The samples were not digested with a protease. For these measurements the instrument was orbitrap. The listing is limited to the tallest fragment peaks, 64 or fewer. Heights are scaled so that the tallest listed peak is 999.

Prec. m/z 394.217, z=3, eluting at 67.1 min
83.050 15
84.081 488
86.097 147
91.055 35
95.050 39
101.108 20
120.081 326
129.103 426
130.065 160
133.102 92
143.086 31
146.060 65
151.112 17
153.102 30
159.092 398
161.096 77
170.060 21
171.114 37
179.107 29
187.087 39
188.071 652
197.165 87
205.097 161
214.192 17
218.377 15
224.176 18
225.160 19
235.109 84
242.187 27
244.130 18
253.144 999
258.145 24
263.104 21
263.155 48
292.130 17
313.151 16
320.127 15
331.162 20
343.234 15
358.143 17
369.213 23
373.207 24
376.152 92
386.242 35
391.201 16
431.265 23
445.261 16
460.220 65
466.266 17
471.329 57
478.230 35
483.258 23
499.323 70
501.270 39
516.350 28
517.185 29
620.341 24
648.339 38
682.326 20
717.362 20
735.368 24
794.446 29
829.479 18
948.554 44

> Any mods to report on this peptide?
No.

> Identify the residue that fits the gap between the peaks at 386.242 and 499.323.
Taking the difference yields 113.081, in agreement with leucine or isoleucine (L/I), residue mass 113.084.

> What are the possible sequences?
KISGIKDFSW
Certainty: 99%

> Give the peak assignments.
[(84.081, "K-NH3 immonium"), (86.097, "L/I immonium"), (101.108, "a1"), (120.081, "F immonium"), (159.092, "W immonium"), (187.087, "y1-H2O"), (205.097, "y1"), (214.192, "a2"), (224.176, "b2-H2O"), (225.160, "b2-NH3"), (242.187, "b2"), (258.145, "internal-ISG"), (292.130, "y2"), (369.213, "b4-NH3"), (386.242, "b4"), (391.201, "internal-KDF"), (445.261, "b8²⁺"), (471.329, "a5"), (478.230, "internal-KDFS"), (499.323, "b5"), (682.326, "y5")]

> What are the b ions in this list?
b2, b4, b5 and b8.